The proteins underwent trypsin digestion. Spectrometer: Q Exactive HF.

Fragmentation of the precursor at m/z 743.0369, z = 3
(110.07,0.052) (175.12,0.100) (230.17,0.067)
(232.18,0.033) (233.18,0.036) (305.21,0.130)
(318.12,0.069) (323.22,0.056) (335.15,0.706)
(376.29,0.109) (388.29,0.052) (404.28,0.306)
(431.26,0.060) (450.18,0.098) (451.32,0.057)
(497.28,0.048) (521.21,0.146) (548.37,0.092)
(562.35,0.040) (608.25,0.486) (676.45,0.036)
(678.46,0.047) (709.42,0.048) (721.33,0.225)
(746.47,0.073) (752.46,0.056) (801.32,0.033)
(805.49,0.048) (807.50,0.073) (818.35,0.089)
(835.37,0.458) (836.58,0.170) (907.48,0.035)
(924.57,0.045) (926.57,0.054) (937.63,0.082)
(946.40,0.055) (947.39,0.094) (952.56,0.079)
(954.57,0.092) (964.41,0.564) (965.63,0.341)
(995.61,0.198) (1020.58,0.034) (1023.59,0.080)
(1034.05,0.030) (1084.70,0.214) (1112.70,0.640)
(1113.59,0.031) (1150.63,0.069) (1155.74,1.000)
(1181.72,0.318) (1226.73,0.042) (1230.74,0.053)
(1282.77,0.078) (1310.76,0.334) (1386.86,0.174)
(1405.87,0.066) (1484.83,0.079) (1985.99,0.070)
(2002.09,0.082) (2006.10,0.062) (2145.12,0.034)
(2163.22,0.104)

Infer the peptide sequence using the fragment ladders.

The precursor is at m/z 743.0369, its charge is 3+, and its neutral mass is 2226.089 Da.

Starting from water plus a proton (19.018), the y series reads from the C-terminus:
y1 175.12: +156.10 = R
y2 335.15: +160.03 = C(+57.02)
y3 450.18: +115.03 = D
y4 521.21: +71.03 = A
y5 608.25: +87.04 = S
y6 721.33: +113.08 = L/I
y7 835.37: +114.04 = N
y8 964.41: +129.04 = E
MH+ minus the last y ion: 1262.69 = unidentified residues

In the b series, reading runs from the N-terminus and begins at a proton (1.007):
b1 404.28: +403.27 = V with the terminal +304.21
b2 836.58: +432.30 = K(+304.21)
b3 965.63: +129.05 = E
b4 1112.70: +147.07 = F

Joining the ladders at b 1112.70 and y 964.41: 150.99 = C(+47.98)

We match the spectrum to [+304.2071]-VK[+304.2071]EFC[+47.9847]ENLSADC[+57.0215]R, calculated mass 2226.091 Da. These steps cannot tell L from I.

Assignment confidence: 90%
Marked peaks:
175.12	y1
305.21	whole tag
318.12	y2-17
335.15	y2
376.29	a1
404.28	b1
450.18	y3
521.21	y4
562.35	int. K[+304.2071]E
608.25	y5
709.42	int. K[+304.2071]EF
721.33	y6
818.35	y7-17
835.37	y7
836.58	b2
937.63	a3
946.40	y8-18
947.39	y8-17
964.41	y8
965.63	b3
1084.70	a4
1112.70	b4